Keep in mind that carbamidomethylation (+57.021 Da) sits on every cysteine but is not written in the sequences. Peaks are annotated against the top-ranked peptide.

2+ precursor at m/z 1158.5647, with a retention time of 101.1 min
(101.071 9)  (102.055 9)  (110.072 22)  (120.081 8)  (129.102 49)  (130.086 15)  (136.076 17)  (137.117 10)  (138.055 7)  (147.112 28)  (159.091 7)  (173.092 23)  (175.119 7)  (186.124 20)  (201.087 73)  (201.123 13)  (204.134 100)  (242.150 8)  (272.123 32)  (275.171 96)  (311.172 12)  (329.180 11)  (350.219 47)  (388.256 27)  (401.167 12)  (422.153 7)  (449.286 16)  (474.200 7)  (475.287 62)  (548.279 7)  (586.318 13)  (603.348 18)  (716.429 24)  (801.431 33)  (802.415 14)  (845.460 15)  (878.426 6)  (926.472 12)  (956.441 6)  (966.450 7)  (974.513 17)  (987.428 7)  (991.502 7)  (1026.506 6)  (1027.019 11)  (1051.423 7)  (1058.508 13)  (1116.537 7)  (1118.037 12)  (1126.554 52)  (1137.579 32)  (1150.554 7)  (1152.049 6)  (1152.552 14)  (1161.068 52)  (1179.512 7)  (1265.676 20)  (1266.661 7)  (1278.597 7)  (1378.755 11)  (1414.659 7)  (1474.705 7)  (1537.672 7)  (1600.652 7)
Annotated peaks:
* 147.112 = y1
* 204.134 = y2
* 275.171 = y3
* 475.287 = y5
* 603.348 = y6
* 716.429 = y7
* 845.460 = y8
* 974.513 = y9
* 1137.579 = y10
* 1265.676 = y11
* 1058.508 = y18(2+)
* 201.087 = b2
* 272.123 = b3
* 401.167 = b4
* 1051.423 = b9
* 129.102 = y1-18
* 130.086 = y1-17
* 186.124 = y2-18
* 586.318 = y6-17
* 173.092 = a2
* 201.123 = int(VT)
* 242.150 = int(LQ)
* 311.172 = int(QVT-18)
* 329.180 = int(QVT)
* 422.153 = int(YEE)
* 101.071 = Imm-Q
* 102.055 = Imm-E
* 136.076 = Imm-Y
* 159.091 = Imm-W
Plausible peptides:
1. AEAEAWYQ[Deamidated]TKYEELQVTAGK, 98%
Elemental formula: C104H154N24O36; Theoretical neutral mass: 2315.0958 Da; Matched intensity: 62%; Bonds covered: 13 of 19; Organism: Homo sapiens; Observed mass: 2315.115 Da; Order not shown by the fragments: A1-E2, A5-T9, V16-T17

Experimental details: Source organism: Homo sapiens. Conditions of this sample: material: breast tumour tissue (FFPE) spiked with super-SILAC mix. Digested with trypsin. Fragmentation type: HCD.